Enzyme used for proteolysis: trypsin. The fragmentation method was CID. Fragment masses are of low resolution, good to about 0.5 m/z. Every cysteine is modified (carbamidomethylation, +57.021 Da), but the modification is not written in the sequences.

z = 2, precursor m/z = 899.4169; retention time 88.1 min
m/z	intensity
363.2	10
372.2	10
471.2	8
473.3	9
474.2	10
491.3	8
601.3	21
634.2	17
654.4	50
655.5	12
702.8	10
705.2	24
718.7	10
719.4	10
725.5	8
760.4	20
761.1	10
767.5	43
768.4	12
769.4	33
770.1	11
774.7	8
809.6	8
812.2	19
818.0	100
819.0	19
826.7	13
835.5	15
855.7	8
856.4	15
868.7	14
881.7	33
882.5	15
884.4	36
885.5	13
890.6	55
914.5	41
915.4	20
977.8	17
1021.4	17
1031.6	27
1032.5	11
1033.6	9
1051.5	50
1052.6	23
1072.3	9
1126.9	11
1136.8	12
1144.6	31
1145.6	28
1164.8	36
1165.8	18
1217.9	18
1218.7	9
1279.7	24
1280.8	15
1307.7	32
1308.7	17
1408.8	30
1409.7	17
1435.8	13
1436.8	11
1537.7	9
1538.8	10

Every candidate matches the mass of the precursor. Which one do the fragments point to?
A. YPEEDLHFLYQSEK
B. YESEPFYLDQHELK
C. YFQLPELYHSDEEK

A; YPEEDLHFLYQSEK. Matched b and y ion counts: 21 for A, 10 for B and 2 for C.

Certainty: firm
Peak identities: 818.0: y13++ | 890.6: precursor-H2O++ | 1051.5: y8 | 654.4: y5 | 767.5: y6 | 914.5: y7 | 1164.8: y9 | 884.4: b7 | 769.4: y12++ | 1307.7: b10 | 1144.6: b9 | 1408.8: y11 | 1145.6: b9 iso1 | 1031.6: b8 | 705.2: y11++ | 1279.7: y10 | 1052.6: y8 iso1 | 915.4: y7 iso1 | 1165.8: y9 iso1 | 1409.7: y11 iso1 | 1308.7: b10 iso1 | 634.2: b5 | 1280.8: y10 iso1 | 856.4: a7 | 826.7: b13++ | 1435.8: b11 | 885.5: b7 iso1 | 655.5: y5 iso1 | 768.4: y6 iso1 | 1032.5: b8 iso1 | 1436.8: b11 iso1 | 372.2: b3-H2O | 719.4: a6 | 363.2: y3 | 1538.8: y12 iso1 | 1537.7: y12 | 491.3: y4 or a4